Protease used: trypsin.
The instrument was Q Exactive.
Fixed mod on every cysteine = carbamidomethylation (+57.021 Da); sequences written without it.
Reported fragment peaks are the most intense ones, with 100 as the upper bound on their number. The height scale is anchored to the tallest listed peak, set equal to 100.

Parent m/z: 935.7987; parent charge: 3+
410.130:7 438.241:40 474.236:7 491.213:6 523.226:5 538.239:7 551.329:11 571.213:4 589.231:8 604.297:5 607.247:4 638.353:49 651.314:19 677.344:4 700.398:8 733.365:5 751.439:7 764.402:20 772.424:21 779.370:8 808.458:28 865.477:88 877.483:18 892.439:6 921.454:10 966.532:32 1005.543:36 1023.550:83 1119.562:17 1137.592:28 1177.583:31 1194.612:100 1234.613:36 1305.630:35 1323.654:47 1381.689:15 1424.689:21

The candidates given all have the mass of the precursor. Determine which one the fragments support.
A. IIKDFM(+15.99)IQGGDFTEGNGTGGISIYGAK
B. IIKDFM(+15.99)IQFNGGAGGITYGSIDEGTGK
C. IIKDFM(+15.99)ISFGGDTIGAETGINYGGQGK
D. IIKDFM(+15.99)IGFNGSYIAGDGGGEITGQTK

(A)

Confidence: 0.99
Explained peaks: [(438.24, "y4"), (523.23, "int. DFM(+15.99)I"), (551.33, "y5"), (638.35, "y6"), (733.37, "b13-NH3^2"), (751.44, "y7"), (764.40, "b6"), (808.46, "y8"), (865.48, "y9"), (877.48, "b7"), (966.53, "y10"), (1005.54, "b8"), (1023.55, "y11"), (1137.59, "y12"), (1177.58, "y13-NH3"), (1194.61, "y13"), (1234.61, "b11"), (1305.63, "y14-H2O"), (1323.65, "y14"), (1381.69, "b12"), (1424.69, "y15")]